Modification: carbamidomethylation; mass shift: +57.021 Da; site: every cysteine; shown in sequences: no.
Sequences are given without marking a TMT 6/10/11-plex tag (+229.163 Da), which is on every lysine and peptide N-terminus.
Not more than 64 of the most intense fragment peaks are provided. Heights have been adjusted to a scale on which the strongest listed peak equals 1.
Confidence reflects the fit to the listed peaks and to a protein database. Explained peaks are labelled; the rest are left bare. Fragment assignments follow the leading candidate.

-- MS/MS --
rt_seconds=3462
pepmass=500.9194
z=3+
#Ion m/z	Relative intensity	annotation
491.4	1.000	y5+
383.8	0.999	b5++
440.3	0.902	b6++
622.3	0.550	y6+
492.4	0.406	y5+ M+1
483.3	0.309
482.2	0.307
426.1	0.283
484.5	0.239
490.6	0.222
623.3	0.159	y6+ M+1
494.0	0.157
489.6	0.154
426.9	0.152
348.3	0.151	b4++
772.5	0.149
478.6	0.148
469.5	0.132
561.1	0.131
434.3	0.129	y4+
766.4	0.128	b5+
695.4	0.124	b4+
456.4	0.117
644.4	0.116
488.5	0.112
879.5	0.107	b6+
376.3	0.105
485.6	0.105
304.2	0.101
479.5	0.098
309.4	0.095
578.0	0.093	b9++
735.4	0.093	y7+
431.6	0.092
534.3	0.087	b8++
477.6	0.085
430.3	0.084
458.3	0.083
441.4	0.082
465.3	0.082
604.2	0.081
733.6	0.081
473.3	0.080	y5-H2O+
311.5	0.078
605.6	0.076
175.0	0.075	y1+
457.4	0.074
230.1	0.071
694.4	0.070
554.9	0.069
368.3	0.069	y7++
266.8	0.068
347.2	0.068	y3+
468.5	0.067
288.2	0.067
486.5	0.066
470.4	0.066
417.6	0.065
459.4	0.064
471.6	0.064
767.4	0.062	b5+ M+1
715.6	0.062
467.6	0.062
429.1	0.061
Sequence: HVDNALMGSGDR [secure, 99%]
Molecular formula: C58[13C]4H102N19[15N]O21S
Explained intensity: 51%
Measured neutral mass: 1499.736 Da

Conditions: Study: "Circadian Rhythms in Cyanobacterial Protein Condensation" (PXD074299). Organism of origin: Synechococcus elongatus PCC 7942 = FACHB-805. The sample: strain: PCC 7942; time: dawn; extract: insoluble pellet fraction. Protease used: trypsin. MS2 spectra: CID, acquired on Orbitrap Fusion Lumos. Fragments were measured at unit resolution, so match them within 0.5 m/z.